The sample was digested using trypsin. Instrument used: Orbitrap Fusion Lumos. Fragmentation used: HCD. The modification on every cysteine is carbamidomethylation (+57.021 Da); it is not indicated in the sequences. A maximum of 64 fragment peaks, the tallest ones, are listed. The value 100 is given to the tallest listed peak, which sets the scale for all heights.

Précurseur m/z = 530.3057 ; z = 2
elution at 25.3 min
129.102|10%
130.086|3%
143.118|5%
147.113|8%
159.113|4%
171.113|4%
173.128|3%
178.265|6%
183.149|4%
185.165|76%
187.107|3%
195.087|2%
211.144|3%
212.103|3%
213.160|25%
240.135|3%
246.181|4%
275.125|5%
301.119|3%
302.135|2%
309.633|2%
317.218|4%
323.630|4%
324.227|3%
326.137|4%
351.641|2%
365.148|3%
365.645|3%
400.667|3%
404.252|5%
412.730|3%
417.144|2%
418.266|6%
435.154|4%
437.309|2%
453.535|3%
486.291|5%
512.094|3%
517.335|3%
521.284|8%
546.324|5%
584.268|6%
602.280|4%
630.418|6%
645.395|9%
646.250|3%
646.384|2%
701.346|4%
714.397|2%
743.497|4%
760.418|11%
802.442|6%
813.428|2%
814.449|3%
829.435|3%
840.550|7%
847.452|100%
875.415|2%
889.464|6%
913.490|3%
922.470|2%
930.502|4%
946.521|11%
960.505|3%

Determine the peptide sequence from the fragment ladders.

For precursor m/z 530.3057 and charge 2+: neutral mass 1058.597 Da.

The y series is read from the C-terminus and starts from water plus a proton (19.018):
y1 147.113: +128.095 = K
y2 246.181: +99.068 = V
y3 317.218: +71.037 = A
y4 418.266: +101.048 = T
y5 546.324: +128.058 = Q
y6 645.395: +99.071 = V
y7 760.418: +115.023 = D
y8 847.452: +87.034 = S
y9 946.521: +99.069 = V
The last y ion falls 113.08 short of MH+, which corresponds to L/I

The peptide assignment is LVSDVQTAVK, for which the calculated mass is 1058.597 Da. Telling L from I takes more than these masses.

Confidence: near certain
Fragment ions:
  147.113 y1
  246.181 y2
  317.218 y3
  418.266 y4
  546.324 y5
  645.395 y6
  760.418 y7
  847.452 y8
  946.521 y9
  213.160 b2
  129.102 y1-H2O
  130.086 y1-NH3
  829.435 y8-H2O
  185.165 a2
  143.118 internal AV-CO
  159.113 internal VS-CO
  171.113 internal AV
  187.107 internal VS
  302.135 internal VSD